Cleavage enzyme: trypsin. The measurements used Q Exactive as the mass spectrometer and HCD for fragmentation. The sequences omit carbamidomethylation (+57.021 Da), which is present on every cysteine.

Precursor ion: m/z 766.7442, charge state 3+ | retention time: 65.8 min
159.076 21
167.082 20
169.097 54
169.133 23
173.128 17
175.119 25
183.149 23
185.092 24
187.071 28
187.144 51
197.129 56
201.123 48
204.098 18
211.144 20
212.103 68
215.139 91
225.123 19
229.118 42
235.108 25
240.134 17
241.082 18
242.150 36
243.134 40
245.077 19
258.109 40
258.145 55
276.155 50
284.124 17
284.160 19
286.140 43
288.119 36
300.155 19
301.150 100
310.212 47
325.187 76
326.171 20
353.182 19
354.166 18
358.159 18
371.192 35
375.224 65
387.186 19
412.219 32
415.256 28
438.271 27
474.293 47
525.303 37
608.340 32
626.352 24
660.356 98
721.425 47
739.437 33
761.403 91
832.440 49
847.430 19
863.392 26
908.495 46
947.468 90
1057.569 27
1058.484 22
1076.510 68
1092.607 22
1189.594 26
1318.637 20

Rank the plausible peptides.
LTISPNLLQELEDATGEVVEK
Posterior probability: 0.99

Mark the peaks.
159.076: internal TG, 167.082: internal SP-H2O, 173.128: internal IS-CO, 185.092: internal SP, 187.071: internal DA, 187.144: a2, 197.129: b2-H2O, 201.123: internal IS, 212.103: internal PN, 215.139: b2, 225.123: internal EL-H2O, 229.118: internal EV, 242.150: internal LQ, 243.134: internal EL, 245.077: internal ED, 258.109: internal QE, 258.145: y2-H2O, 276.155: y2, 286.140: internal GEV, 288.119: internal DAT, 310.212: b3-H2O, 325.187: internal PNL, 353.182: internal LQE-H2O, 358.159: internal LED, 371.192: internal LQE, 375.224: y3, 387.186: internal TGEV, 412.219: internal ISPN, 415.256: b4, 438.271: internal PNLL, 474.293: y4, 608.340: b6-H2O, 626.352: b6, 660.356: y6, 721.425: b7-H2O, 739.437: b7, 761.403: y7, 832.440: y8, 947.468: y9, 1076.510: y10, 1189.594: y11, 1318.637: y12

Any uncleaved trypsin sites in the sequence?
There are none.

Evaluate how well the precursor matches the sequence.
Referenced to the computed m/z of 766.7407, the error is +4.6 ppm.

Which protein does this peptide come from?
Transaldolase (tal, B6ERE2), residues 241 to 261.